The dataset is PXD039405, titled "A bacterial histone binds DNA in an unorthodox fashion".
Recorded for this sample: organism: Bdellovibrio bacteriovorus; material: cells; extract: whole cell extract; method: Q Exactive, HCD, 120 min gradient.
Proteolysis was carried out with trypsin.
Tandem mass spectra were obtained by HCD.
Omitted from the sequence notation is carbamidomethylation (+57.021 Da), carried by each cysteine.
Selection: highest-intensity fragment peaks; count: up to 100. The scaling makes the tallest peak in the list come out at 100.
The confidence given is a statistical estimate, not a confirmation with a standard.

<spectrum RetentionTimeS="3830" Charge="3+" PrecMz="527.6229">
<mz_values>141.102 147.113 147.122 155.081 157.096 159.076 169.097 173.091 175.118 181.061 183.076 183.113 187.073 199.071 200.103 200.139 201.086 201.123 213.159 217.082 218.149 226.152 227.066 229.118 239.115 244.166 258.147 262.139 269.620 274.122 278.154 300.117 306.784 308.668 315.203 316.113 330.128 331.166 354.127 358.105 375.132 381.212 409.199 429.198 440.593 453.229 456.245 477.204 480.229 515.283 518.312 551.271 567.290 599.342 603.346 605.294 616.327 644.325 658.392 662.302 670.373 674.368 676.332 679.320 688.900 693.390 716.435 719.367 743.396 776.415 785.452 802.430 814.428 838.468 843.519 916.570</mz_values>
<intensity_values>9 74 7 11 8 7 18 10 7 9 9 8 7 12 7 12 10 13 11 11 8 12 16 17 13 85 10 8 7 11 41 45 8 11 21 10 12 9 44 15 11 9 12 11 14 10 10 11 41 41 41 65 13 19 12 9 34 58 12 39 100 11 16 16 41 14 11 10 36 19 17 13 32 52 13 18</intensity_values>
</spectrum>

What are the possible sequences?
KLVEEAPAVEAEAPK
Estimated probability: 99%
Alternatives: none

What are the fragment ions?
y1 at 147.11, y2 at 244.17, y5(2+) at 258.15, y3 at 315.20, int EEA at 330.13, int VEEA at 429.20, y9(2+) at 456.25, y5 at 515.28, b5 at 599.34, y6 at 644.33, b6 at 670.37, y7 at 743.40, y8 at 814.43, b8 at 838.47

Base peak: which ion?
Peak at m/z 670.373, assigned b6: the first 6 residues (KLVEEA), charge 1+.

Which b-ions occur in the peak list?
b5, b6 and b8.

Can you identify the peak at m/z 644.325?
m/z 644.325 is assigned as y6, that is, the last 6 residues (EAEAPK), charge 1+.

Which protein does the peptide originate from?
Uncharacterized protein (Bd0952, Q6MPA7, Bdellovibrio bacteriovorus), residues 109 to 123.